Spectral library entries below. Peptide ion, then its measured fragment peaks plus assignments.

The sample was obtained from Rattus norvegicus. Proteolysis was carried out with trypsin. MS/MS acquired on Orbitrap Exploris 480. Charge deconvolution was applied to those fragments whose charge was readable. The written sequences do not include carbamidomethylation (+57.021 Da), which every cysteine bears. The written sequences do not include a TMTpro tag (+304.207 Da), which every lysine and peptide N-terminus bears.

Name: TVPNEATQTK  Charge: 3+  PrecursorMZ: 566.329
110.071, 1; 119.081, 5; 155.081, 2 int. AT-H2O; 167.081, 2; 173.091, 2 int. AT; 183.076, 1; 184.107, 2 int. PN-CO; 185.091, 2; 195.076, 4; 212.102, 23 int. PN;
213.086, 3; 227.076, 2; 230.113, 5 int. TQ; 230.170, 8; 232.176, 1; 244.092, 2 int. NE; 283.139, 2; 296.123, 2; 301.694, 3; 305.214, 6 tag ion;
313.150, 5; 323.197, 4; 323.224, 2; 324.117, 6; 331.710, 6 y3-H2O^2; 341.144, 23 int. PNE; 352.200, 3; 358.716, 2; 373.720, 2; 378.266, 2 a1;
388.250, 4; 388.288, 3; 406.261, 24 b1; 412.181, 2 int. PNEA; 414.723, 3; 417.752, 1 y5-H2O^2; 451.318, 34 y1; 461.302, 3; 477.333, 9 a2; 478.191, 1;
487.318, 10 b2-H2O; 495.218, 1; 500.274, 2; 504.325, 6; 505.328, 100 b2; 534.355, 3 y2-H2O; 551.363, 2; 552.365, 42 y2; 645.387, 1; 662.412, 3 y3-H2O;
663.400, 9 y3-NH3; 680.423, 10 y3; 688.428, 2 a4; 715.422, 2; 716.423, 29 b4; 763.460, 2 y4-H2O; 781.471, 9 y4; 817.470, 3 a5; 834.497, 2 y5-H2O; 845.465, 25 b5;
852.506, 1 y5; 916.502, 5 b6; 999.540, 2 b7-H2O; 1017.547, 1 b7
Reliability: confident, 99%

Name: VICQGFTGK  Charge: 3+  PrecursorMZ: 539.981
110.071, 7; 110.376, 3; 114.405, 3; 116.016, 5; 120.080, 100 imm(F); 120.793, 3; 136.075, 9; 149.005, 3; 159.076, 3 int. TG; 177.102, 3 int. GF-CO;
178.064, 4; 179.883, 3; 186.087, 5 int. QG; 194.646, 3; 205.096, 3 int. GF; 221.127, 3; 227.075, 13; 227.086, 4; 230.170, 35; 235.184, 3;
259.187, 5; 289.096, 9 int. CQ; 305.213, 42 tag ion; 323.224, 11; 327.751, 3; 339.702, 4; 376.287, 11 a1; 388.287, 5; 390.291, 5; 404.282, 97 b1;
418.297, 3; 431.742, 7; 432.243, 9; 433.272, 4; 451.319, 31 y1; 453.325, 15; 489.013, 3; 505.329, 6; 508.340, 91 y2; 516.310, 3;
517.365, 78 b2; 522.346, 15; 586.385, 8; 609.387, 58 y3; 649.402, 8 a3; 677.396, 30 b3; 774.829, 3; 777.384, 3; 805.455, 4 b4; 862.476, 12 b5;
863.478, 22; 924.514, 3 y6-NH3; 1216.425, 3; 1389.549, 3
Reliability: confident, 99%

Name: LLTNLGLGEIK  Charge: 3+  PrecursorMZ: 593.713
111.044, 9; 113.059, 7; 120.080, 7; 136.075, 23; 143.118, 10; 159.092, 11; 171.112, 6; 177.112, 12; 187.071, 8; 187.144, 8;
197.128, 8; 215.139, 6; 222.018, 8; 227.080, 37; 228.133, 9 int. GLG; 230.170, 11; 243.134, 9; 248.034, 32; 249.041, 16; 263.057, 6;
292.062, 54; 305.214, 15 tag ion; 307.713, 11; 336.086, 23; 337.094, 23; 364.734, 10; 380.112, 6; 381.120, 27; 390.303, 11 a1; 418.298, 52 b1;
425.146, 26; 430.282, 9; 451.319, 100 y1; 469.173, 15; 508.341, 66; 531.382, 43 b2; 564.403, 47 y2; 581.360, 35; 585.294, 74; 614.420, 9 b3-H2O;
621.424, 13; 632.430, 25 b3; 641.243, 5; 693.448, 12 y3; 728.463, 6 b4-H2O; 729.297, 8; 744.423, 26; 746.472, 99 b4; 750.466, 51 y4; 773.322, 7;
817.346, 6; 827.461, 48; 835.358, 7; 845.472, 51; 859.553, 13 b5; 879.386, 15; 916.576, 79 b6; 922.410, 6; 923.413, 22; 967.439, 30;
1011.466, 52; 1054.489, 45; 1099.517, 14; 1186.578, 76
Reliability: confident, 99%

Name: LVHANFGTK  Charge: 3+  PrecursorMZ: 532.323
110.071, 100 imm(H); 120.081, 7 imm(F); 166.061, 1; 169.061, 2; 186.087, 3 int. AN; 209.103, 4 int. HA; 210.025, 2; 227.073, 2; 227.083, 9; 230.170, 8;
233.179, 2; 237.134, 2 int. VH; 262.118, 2 int. NF; 305.214, 10 tag ion; 321.210, 2; 323.225, 16; 364.724, 2; 365.226, 15; 388.288, 3; 390.303, 5 a1;
393.738, 1; 406.259, 5; 409.724, 7; 417.721, 2; 418.298, 32 b1; 425.239, 3; 425.732, 2; 426.234, 13; 451.320, 12 y1; 457.211, 3;
466.265, 3; 473.205, 2; 479.791, 2; 489.372, 4 a2; 514.233, 2; 517.366, 89 b2; 522.301, 3 b7^2; 523.796, 3; 552.367, 13 y2; 591.379, 2 y3-H2O;
609.388, 24 y3; 626.429, 9 a3; 654.425, 82 b3; 658.300, 1; 659.303, 4; 661.310, 4; 712.413, 2; 716.487, 2; 725.463, 16 b4; 756.457, 13 y4;
794.483, 3; 835.444, 24; 839.504, 22 b5; 853.476, 2 y5-NH3; 870.499, 5 y5; 881.464, 2; 925.506, 1; 941.537, 3 y6; 941.554, 3; 942.370, 1;
986.574, 5 b6; 1078.589, 1 y7; 1260.956, 1; 1438.828, 5
Reliability: confident, 99%